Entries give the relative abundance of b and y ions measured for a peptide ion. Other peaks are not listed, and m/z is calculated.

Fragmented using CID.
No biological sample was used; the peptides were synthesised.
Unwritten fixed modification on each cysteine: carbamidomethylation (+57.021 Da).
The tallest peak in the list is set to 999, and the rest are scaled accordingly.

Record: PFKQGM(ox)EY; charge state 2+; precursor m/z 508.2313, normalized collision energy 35
182.081   170 (y1), 245.128   320 (b2), 311.124   70 (y2)
353.173   20 (b6^2), 373.223   140 (b3), 386.171   310 (y6^2)
417.694   440 (b7^2), 458.159   100 (y3), 459.705   50 (y7^2)
501.282   160 (b4), 515.181   20 (y4), 558.303   40 (b5)
643.239   190 (y5), 705.339   170 (b6), 771.334   999 (y6)
834.381   100 (b7), 918.403   440 (y7)

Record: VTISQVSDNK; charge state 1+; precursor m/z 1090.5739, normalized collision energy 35
376.183   40 (y3), 401.239   40 (b4), 463.215   669 (y4)
529.298   150 (b5), 562.283   430 (y5), 628.366   450 (b6)
690.342   140 (y6), 715.398   60 (b7), 777.374   999 (y7)
830.425   230 (b8), 890.458   619 (y8), 944.468   120 (b9)

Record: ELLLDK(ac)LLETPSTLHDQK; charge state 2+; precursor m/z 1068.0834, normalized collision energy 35
356.218   40 (b3), 390.198   30 (y3), 469.302   10 (b4)
513.764   20 (y9^2), 527.257   160 (y4), 555.326   10 (b9^2)
584.329   30 (b5), 640.341   60 (y5), 654.376   30 (b11^2)
691.370   30 (y12^2), 741.389   50 (y6), 754.435   140 (b6)
776.422   140 (y13^2), 828.421   50 (y7), 833.936   70 (y14^2)
867.519   220 (b7), 890.478   120 (y15^2), 925.474   999 (y8)
947.020   150 (y16^2), 980.603   230 (b8), 995.031   70 (b17^2)
1003.562   110 (y17^2), 1026.521   749 (y9), 1109.645   130 (b9)
1155.564   450 (y10), 1210.693   210 (b10), 1268.648   509 (y11)
1307.746   30 (b11), 1381.732   250 (y12), 1394.778   30 (b12)
1551.838   80 (y13), 1608.909   40 (b14), 1666.865   70 (y14)
1745.968   40 (b15), 1779.949   10 (y15), 1860.995   180 (b16)

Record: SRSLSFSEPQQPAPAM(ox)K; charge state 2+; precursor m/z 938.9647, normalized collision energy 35
462.238   294 (y4), 630.328   353 (y6), 678.357   118 (b6)
765.389   118 (b7), 792.394   118 (b15^2), 865.912   59 (b16^2)
894.432   999 (b8), 895.449   294 (y16^2), 983.498   529 (y9)
1119.543   176 (b10), 1199.573   59 (y11), 1247.601   940 (b11)
1415.691   764 (b13), 1583.781   59 (b15)

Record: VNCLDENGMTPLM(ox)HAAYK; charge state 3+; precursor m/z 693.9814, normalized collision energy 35
214.119   40 (b2), 310.176   10 (y2), 374.149   100 (b3)
381.213   10 (y3), 452.250   20 (y4), 473.744   140 (y8^2)
487.233   30 (b4), 524.268   60 (y9^2), 589.309   30 (y5)
602.260   70 (b5), 618.299   80 (y11^2), 675.321   150 (y12^2)
731.303   50 (b6), 736.345   20 (y6), 739.842   150 (y13^2)
797.355   619 (y14^2), 814.847   20 (b14^2), 845.346   30 (b7)
853.897   529 (y15^2), 885.884   20 (b16^2), 902.367   30 (b8)
933.913   999 (y16^2), 946.482   80 (y8), 967.416   20 (b17^2)
990.934   130 (y17^2), 1047.529   30 (y9)

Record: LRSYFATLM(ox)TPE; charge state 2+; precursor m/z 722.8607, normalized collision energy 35
245.113   380 (y2), 270.192   30 (b2), 346.161   200 (y3)
357.224   10 (b3), 476.766   10 (b8^2), 493.196   90 (y4)
520.288   80 (b4), 550.284   30 (b9^2), 600.808   90 (b10^2)
606.280   100 (y5), 649.334   100 (b11^2), 666.319   10 (y11^2)
667.356   200 (b5), 707.328   120 (y6), 738.393   290 (b6)
778.365   120 (y7), 839.441   310 (b7), 925.434   70 (y8)
952.525   370 (b8), 1088.497   10 (y9), 1099.560   410 (b9)
1175.529   30 (y10), 1200.608   999 (b10)

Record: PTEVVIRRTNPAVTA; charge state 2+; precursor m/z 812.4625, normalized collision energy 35
328.150   94 (b3), 427.219   156 (b4), 458.261   94 (y5)
476.290   62 (b8^2), 493.281   62 (y9^2), 526.287   187 (b5)
549.823   62 (y10^2), 583.836   187 (b10^2), 599.357   94 (y11^2)
632.362   31 (b11^2), 639.371   219 (b6), 648.891   968 (y12^2)
667.881   312 (b12^2), 673.352   125 (y7), 713.412   219 (y13^2)
717.415   375 (b13^2), 763.936   624 (y14^2), 767.939   874 (b14^2)
795.472   999 (b7), 829.453   219 (y8), 951.573   62 (b8)
985.554   156 (y9), 1052.621   94 (b9), 1166.664   62 (b10)

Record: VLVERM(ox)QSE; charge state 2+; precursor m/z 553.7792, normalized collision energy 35
213.160   360 (b2), 235.092   150 (y2), 312.228   110 (b3)
363.151   100 (y3), 372.707   20 (b6^2), 436.737   80 (b7^2)
441.271   80 (b4), 447.703   859 (y7^2), 480.253   629 (b8^2)
504.245   160 (y8^2), 510.186   240 (y4), 597.372   110 (b5)
666.288   250 (y5), 744.407   150 (b6), 795.330   470 (y6)
872.466   400 (b7), 894.399   999 (y7), 959.498   519 (b8)
1007.483   30 (y8)

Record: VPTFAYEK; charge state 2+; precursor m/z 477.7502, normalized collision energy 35
197.128   70 (b2), 298.176   10 (b3), 379.690   40 (y6^2)
428.216   999 (y7^2), 439.219   20 (y3), 510.256   50 (y4)
657.324   60 (y5), 758.372   240 (y6), 808.388   20 (b7)
855.425   130 (y7)

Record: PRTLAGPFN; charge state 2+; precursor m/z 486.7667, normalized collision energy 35
254.161   104 (b2), 280.129   65 (y2), 347.206   363 (b7^2)
355.209   26 (b3), 377.182   285 (y3), 420.740   688 (b8^2)
434.203   571 (y4), 468.293   324 (b4), 505.241   156 (y5)
539.330   999 (b5), 596.352   610 (b6), 618.325   26 (y6)
693.404   39 (b7), 719.372   78 (y7), 840.473   791 (b8)

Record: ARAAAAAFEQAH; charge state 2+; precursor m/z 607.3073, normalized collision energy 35
227.114   90 (y2), 228.146   20 (b2), 351.664   10 (y6^2)
355.172   40 (y3), 365.703   30 (b8^2), 370.220   10 (b4)
430.225   80 (b9^2), 441.257   40 (b5), 484.215   60 (y4)
494.254   60 (b10^2), 512.294   80 (b6), 529.773   90 (b11^2)
583.331   200 (b7), 631.283   70 (y5), 702.321   90 (y6)
730.399   190 (b8), 773.358   40 (y7), 844.395   30 (y8)
859.442   290 (b9), 915.432   20 (y9), 986.469   70 (y10)
987.501   350 (b10), 1058.538   999 (b11)